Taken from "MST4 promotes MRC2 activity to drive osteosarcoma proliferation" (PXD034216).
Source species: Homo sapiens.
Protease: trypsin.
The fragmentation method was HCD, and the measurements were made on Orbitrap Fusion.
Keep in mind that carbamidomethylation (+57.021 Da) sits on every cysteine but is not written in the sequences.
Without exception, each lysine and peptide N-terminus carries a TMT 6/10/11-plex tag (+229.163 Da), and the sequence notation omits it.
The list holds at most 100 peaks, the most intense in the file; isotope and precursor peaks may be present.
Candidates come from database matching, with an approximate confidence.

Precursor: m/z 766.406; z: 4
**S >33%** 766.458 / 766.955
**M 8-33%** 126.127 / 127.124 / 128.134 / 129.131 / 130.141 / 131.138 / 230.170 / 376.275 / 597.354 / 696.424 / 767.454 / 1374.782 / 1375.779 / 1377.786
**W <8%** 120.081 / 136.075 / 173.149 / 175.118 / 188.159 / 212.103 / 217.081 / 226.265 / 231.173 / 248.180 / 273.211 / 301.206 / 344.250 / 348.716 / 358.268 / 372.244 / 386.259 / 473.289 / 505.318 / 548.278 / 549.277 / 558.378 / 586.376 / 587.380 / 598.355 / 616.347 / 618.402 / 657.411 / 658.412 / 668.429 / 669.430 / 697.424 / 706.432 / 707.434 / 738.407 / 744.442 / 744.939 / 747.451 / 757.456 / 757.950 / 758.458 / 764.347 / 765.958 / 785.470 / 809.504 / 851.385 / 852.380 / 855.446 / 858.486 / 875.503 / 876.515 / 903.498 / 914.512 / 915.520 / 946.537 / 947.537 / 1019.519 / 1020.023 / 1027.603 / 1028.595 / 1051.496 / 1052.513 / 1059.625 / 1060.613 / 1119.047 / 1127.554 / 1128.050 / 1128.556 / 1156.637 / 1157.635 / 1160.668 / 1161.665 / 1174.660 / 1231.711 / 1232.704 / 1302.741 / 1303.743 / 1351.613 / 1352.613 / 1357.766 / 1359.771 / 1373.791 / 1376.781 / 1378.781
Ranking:
  GVPNVISEDTLKGQDSLSTDTGQSR, 99%
Chemical formula: C122[13C]8H218N34[15N]2O48
Theoretical neutral mass: 3061.5933 Da
Bonds covered: 11 of 24
Protein: FHF complex subunit HOOK interacting protein 2A (FHIP2A, Q5W0V3)
Position in protein: 184-208
Measured neutral mass: 3061.595 Da
Stretches of unproven order: G1-V2, P3-N4, S7-E8, D9-K12, G13-D15, S16-L17, T19-D20, T21-S24
Explained peaks:
  175.12 y1
  548.28 y5
  764.35 y7
  851.39 y8
  1051.50 y10
  1351.61 y13
  1019.52 y17²⁺
  1127.55 y19²⁺
  386.26 b2
  597.35 b4
  696.42 b5
  809.50 b6
  1119.05 y19-NH3²⁺
  358.27 a2
  668.43 a5
  230.17 whole tag
  126.13 reporter
  127.12 reporter
  128.13 reporter
  129.13 reporter
  130.14 reporter
  131.14 reporter
  231.17 whole tag M+1
  549.28 y5 M+1
  598.36 b4 M+1
  669.43 a5 M+1
  697.42 b5 M+1
  1020.02 y17²⁺ M+1
  1128.05 y19²⁺ M+1
  1128.56 y19²⁺ M+2
  1352.61 y13 M+1